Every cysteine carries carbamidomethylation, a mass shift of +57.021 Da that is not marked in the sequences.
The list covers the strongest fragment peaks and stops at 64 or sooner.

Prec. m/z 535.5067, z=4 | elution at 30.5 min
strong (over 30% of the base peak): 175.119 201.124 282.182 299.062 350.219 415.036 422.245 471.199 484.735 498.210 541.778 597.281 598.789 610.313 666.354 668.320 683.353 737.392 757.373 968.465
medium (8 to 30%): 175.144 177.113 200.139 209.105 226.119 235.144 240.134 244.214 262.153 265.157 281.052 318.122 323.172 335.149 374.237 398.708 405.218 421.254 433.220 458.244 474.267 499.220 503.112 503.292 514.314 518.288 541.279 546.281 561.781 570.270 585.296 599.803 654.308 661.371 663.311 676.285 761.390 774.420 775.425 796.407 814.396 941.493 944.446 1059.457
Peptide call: IVHAFDMEDLGDKAVYCR
Match probability: 0.99
Next best: none found
Molecular formula: C93H143N25O29S2
Error: +2.4 ppm
Share of listed intensity explained: 43%
Bonds covered: 13 of 17
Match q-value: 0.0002
Observed mass: 2137.998 Da
Residues the ladder does not order: I1-H3, F5-D6, G11-D12
Annotated peaks: y1 = 175.119, y2 = 335.149, y3 = 498.210, y4 = 597.281, y5 = 668.320, y6 = 796.407, y6++ = 398.708, y8 = 968.465, y8++ = 484.735, y9++ = 541.279, y10++ = 598.789, y11++ = 663.311, b3 = 350.219, b4 = 421.254, b6 = 683.353, b7 = 814.396, y2-NH3 = 318.122, y11-H2O++ = 654.308, int HAFD = 471.199, y9++ isotope = 541.778

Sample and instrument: The sample comes from Mustela nigripes. Semen from wild and captive black-footed ferrets kept on different diets (wild prairie dog diet, control horsemeat diet, vitamin E supplemented diet, carcass diet) was profiled by proteomics and transcriptomics to explore links between diet, captivity and fertility. For proteomics, semen from animals of the same diet group was pooled because protein amounts were small. Recorded for this sample: material: semen (pooled by diet group); method: C18 nanoLC 60 min, Orbitrap Exploris 480, data-dependent acquisition. Digestion: trypsin.